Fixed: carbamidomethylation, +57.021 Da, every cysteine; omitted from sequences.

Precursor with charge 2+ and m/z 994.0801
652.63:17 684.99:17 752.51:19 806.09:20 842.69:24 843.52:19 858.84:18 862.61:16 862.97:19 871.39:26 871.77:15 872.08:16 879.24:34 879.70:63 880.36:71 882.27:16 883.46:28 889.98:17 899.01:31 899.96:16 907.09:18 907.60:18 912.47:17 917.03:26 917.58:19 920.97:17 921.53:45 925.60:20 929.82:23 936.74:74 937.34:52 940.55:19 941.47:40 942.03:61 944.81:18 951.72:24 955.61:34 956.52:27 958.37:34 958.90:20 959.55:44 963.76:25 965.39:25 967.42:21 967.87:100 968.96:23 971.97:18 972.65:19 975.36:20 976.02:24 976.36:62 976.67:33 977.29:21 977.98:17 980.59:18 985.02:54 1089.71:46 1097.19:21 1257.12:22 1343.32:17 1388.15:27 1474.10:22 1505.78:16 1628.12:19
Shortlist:
* GPNVNAAVRPLPALKENVK (very high)
PTMs: none
Formula: C88H151N27O25
Calculated mass: 1986.1374 Da
Matched intensity: 13%
Observed mass: 1986.146 Da
Order not fixed by the main ion series: G1-N5, A6-R9, P12-E16, V18-K19
Fragment annotation:
| m/z | ion |
|---|---|
| 1505.78 | y14 |
| 879.70 | b9 |
| 976.67 | b10 |
| 1089.71 | b11 |
| 1628.12 | b16 |
| 871.77 | b17++ |
| 985.02 | p-H2O++ |

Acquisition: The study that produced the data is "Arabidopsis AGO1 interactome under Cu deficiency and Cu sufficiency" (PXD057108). The sample analysed here came from Arabidopsis thaliana. Sample conditions: strain: Col-0; material: seedlings; time: 12 days growth; extract: Strep-Tactin affinity purification of TST-AGO1 complexes. Peptides were generated by digestion with trypsin. Instrument used: Orbitrap Fusion. Fragmentation used: CID. The fragment scans are low resolution (about ±0.5 m/z).